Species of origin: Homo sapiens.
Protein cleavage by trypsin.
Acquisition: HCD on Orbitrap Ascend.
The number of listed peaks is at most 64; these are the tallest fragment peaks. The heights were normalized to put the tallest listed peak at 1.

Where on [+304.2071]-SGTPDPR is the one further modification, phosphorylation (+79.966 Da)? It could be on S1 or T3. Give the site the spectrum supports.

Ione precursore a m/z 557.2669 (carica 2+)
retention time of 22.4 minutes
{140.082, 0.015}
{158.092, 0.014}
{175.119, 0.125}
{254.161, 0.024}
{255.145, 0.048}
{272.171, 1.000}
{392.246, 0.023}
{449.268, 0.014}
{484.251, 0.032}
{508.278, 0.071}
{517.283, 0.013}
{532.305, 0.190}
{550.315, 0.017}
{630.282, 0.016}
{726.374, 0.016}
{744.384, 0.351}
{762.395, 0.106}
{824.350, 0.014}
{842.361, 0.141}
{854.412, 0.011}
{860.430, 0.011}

The answer is T3, corresponding to [+304.2071]-SGT[+79.9663]PDPR. b1 at 392.246 and b2 at 449.268 will fit T3 but will not fit S1.

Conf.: 0.99
Fragment matches:
ion	m/z
y1	175.119
y2	272.171
y4	484.251
b1	392.246
b2	449.268
b3	630.282
b5	842.361
y1-NH3	158.092
y2-H2O	254.161
y2-NH3	255.145
b3-H3PO4	532.305
b5-H3PO4	744.384
b5-H2O	824.350
precursor-H3PO4++	508.278